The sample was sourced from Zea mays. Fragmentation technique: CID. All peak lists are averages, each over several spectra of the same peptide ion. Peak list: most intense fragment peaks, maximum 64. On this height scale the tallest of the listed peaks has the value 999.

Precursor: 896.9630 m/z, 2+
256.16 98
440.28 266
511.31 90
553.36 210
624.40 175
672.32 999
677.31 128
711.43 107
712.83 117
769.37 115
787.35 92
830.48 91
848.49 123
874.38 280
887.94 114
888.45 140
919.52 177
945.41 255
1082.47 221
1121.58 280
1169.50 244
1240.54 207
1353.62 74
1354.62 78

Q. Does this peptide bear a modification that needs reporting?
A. Modifications to report: none.

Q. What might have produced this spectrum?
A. AALLALASHASDPAEAER (confidence 0.99)

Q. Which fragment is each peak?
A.
mz,ion
672.32,y(6)
787.35,y(7) +D
874.38,y(8) +S
945.41,y(9) +A
1082.47,y(10) +H
1169.50,y(11) +S
1240.54,y(12) +A
1353.62,y(13) +L
677.31,y(13)^2
712.83,y(14)^2 +A
769.37,y(15)^2 +L
256.16,b(3) +AAL
440.28,b(5) +LA
553.36,b(6) +L
624.40,b(7) +A
711.43,b(8) +S
848.49,b(9) +H
919.52,b(10) +A
1121.58,b(12) +SD
830.48,b(9)-H2O
887.94,precursor-H2O^2
888.45,precursor-H2O^2 isotope
1354.62,y(13) isotope

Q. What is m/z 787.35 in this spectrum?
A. The peak at m/z 787.35 is y(7): the last 7 residues (DPAEAER), charge 1+.

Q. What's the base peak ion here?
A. Peak at m/z 672.32, assigned y(6): the last 6 residues (PAEAER), charge 1+.

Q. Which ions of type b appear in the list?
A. b3, b5, b6, b7, b8, b9, b10 and b12.